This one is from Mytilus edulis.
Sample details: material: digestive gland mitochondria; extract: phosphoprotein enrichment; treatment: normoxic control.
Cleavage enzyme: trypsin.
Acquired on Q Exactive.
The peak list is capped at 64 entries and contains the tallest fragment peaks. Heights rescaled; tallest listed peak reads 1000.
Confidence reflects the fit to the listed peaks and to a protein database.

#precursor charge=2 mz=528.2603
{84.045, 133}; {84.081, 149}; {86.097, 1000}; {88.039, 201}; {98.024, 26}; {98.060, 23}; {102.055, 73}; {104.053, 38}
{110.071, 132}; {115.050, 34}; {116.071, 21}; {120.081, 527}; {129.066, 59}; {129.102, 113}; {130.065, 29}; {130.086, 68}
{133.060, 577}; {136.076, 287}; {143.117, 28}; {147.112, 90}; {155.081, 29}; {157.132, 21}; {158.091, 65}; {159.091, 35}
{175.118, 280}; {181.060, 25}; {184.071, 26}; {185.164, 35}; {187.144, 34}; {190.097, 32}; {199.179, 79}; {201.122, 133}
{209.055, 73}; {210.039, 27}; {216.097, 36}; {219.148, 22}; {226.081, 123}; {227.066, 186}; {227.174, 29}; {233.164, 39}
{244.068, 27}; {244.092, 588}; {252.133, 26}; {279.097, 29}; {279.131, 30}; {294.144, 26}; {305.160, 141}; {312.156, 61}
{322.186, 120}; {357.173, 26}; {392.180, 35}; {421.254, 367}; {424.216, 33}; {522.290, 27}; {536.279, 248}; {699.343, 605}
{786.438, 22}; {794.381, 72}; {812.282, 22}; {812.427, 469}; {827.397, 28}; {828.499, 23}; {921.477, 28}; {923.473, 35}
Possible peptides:
1. DQIYDVFR (prob. 99%)
Modified residues: none
Formula: C48H70N12O15
Monoisotopic mass: 1054.5084 Da
Bonds covered: 6 of 7
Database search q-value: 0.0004
Precursor neutral mass: 1054.506 Da
Order not shown by the fragments: D1-Q2
Peaks accounted for: 86.10 = immonium L/I; 699.34 = y5; 244.09 = b2; 120.08 = immonium F; 812.43 = y6; 421.25 = y3; 136.08 = immonium Y; 175.12 = y1; 536.28 = y4; 88.04 = a1; 227.07 = b2-NH3; 305.16 = y2-NH3; 84.05 = immonium Q-NH3; 226.08 = b2-H2O; 322.19 = y2; 158.09 = y1-NH3; 216.10 = a2; 392.18 = int(IYD); 279.10 = int(YD); 357.17 = b3